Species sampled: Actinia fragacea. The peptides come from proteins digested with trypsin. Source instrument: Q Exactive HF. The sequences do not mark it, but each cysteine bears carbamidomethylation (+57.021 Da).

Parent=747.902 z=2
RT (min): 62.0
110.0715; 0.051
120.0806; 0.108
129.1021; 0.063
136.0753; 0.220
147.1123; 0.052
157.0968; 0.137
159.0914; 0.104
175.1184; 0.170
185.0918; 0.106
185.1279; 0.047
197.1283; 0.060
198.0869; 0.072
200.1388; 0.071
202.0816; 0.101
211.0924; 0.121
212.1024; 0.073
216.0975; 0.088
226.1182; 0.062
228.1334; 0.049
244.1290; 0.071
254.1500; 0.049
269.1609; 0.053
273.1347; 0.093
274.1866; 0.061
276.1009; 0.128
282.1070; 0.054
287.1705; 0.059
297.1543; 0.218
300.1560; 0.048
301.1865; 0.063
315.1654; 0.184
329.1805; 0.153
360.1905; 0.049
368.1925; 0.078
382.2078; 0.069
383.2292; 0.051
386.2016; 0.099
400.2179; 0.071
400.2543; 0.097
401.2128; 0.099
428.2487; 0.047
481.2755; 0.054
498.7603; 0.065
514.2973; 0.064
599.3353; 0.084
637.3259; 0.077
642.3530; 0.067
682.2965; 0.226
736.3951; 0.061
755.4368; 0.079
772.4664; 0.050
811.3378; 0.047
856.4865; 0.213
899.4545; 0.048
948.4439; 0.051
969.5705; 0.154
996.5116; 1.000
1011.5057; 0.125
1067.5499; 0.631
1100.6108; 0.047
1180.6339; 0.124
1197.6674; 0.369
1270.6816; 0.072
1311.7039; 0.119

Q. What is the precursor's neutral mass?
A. 1493.789 Da, which is the difference m/z − 1.00728 multiplied by 2.

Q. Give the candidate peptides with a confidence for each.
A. VGSAIAPYVVFSER
Confidence: secure, 99%

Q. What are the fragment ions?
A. 120.0806 is imm F | 129.1021 is a2 | 136.0753 is imm Y | 157.0968 is b2 | 175.1184 is y1 | 185.1279 is internal AI | 198.0869 is internal GSA-H2O | 216.0975 is internal GSA | 226.1182 is b3-H2O | 244.1290 is b3 | 287.1705 is a4 | 297.1543 is b4-H2O | 315.1654 is b4 | 329.1805 is internal GSAI | 360.1905 is internal PYV | 400.2543 is a5 | 428.2487 is b5 | 481.2755 is b6-H2O | 498.7603 is y8^2+ | 637.3259 is y5 | 736.3951 is y6 | 899.4545 is y7 | 996.5116 is y8 | 1067.5499 is y9 | 1180.6339 is y10

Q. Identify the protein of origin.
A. Organic cation transporter protein-like (LOC116304897, A0A6P8IU25, Actinia tenebrosa), residues 443 to 456.